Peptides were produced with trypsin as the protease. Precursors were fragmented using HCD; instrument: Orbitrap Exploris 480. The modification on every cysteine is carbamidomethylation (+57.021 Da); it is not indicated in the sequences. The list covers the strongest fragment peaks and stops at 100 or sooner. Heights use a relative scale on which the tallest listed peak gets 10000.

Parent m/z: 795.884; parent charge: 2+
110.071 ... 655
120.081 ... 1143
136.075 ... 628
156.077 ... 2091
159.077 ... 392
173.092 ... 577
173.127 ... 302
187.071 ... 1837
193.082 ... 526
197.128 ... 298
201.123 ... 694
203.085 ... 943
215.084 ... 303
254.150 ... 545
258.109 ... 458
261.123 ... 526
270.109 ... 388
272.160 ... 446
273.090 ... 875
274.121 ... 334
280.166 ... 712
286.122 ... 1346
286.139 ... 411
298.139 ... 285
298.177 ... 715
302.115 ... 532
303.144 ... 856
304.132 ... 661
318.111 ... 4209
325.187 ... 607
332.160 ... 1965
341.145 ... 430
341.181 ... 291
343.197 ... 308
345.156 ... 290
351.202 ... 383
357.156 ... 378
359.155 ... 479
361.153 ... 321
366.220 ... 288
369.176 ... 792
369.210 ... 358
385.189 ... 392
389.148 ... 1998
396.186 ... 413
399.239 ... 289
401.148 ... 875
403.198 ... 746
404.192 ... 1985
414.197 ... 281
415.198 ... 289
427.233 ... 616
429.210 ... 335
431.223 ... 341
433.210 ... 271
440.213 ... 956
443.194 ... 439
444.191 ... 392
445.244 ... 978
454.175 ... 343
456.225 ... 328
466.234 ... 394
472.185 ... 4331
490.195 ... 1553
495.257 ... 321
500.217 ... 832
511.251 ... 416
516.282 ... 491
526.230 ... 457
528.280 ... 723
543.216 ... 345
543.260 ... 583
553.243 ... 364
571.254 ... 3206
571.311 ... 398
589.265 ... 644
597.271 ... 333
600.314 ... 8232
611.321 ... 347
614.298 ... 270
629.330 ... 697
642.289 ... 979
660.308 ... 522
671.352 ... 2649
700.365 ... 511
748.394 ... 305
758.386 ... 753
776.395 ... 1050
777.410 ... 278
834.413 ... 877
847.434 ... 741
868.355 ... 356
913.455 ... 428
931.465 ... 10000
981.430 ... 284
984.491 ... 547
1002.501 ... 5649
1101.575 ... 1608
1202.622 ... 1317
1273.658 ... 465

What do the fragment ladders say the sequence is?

The precursor sits at m/z 795.884 with charge 2+, so the neutral mass is 1589.753 Da.

y ladder from the C-terminus, baseline water + proton = 19.018:
y1 156.077: +137.059 = H
y2 303.144: +147.067 = F
y3 404.192: +101.048 = T
y5 600.314: +196.122 = a gap consistent with P + V
y6 671.352: +71.038 = A
y7 834.413: +163.061 = Y
y8 931.465: +97.052 = P
y9 1002.501: +71.036 = A
y10 1101.575: +99.074 = V
y11 1202.622: +101.047 = T
y12 1273.658: +71.036 = A
Gap from the last y ion to MH+: 317.10 = a gap consistent with M + W

Starting from a proton (1.007), the b series reads from the N-terminus:
b? 187.071: +186.064 = a gap consistent with W, or A + D, or E + G
b? 318.111: +131.040 = M
b? 389.148: +71.037 = A
b? 490.195: +101.047 = T
b? 589.265: +99.070 = V

The steps fix <186.064>MATVAPYA<196.122>TFH, where a mass stands for residues that they leave open.

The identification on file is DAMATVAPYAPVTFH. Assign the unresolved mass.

The gap of 186.064 is DA, calculated 186.064.
The gap of 196.122 is PV, calculated 196.121.
Total: 1589.755 Da calculated, 1589.753 Da from the precursor.

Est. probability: 0.99
Peaks accounted for: 156.077 y1 | 303.144 y2 | 404.192 y3 | 600.314 y5 | 671.352 y6 | 834.413 y7 | 931.465 y8 | 466.234 y8^2 | 1002.501 y9 | 1101.575 y10 | 1202.622 y11 | 1273.658 y12 | 187.071 b2 | 318.111 b3 | 389.148 b4 | 490.195 b5 | 589.265 b6 | 913.455 y8-18 | 984.491 y9-18 | 472.185 b5-18 | 571.254 b6-18 | 642.289 b7-18 | 159.077 a2 | 361.153 a4 | 173.092 int(AT) | 173.127 int(TV-28) | 197.128 int(PV) | 201.123 int(TV) | 203.085 int(AM) | 254.150 int(ATV-18) | 261.123 int(PY) | 272.160 int(ATV) | 274.121 int(AMA) | 280.166 int(PVT-18) | 286.122 int(MAT-18) | 298.177 int(PVT) | 304.132 int(MAT) | 332.160 int(APY) | 343.197 int(ATVA) | 369.210 int(TVAP) | 403.198 int(MATV) | 429.210 int(PYAP) | 445.244 int(PVTF) | 528.280 int(PYAPV) | 629.330 int(PYAPVT) | 110.071 imm H | 120.081 imm F | 136.075 imm Y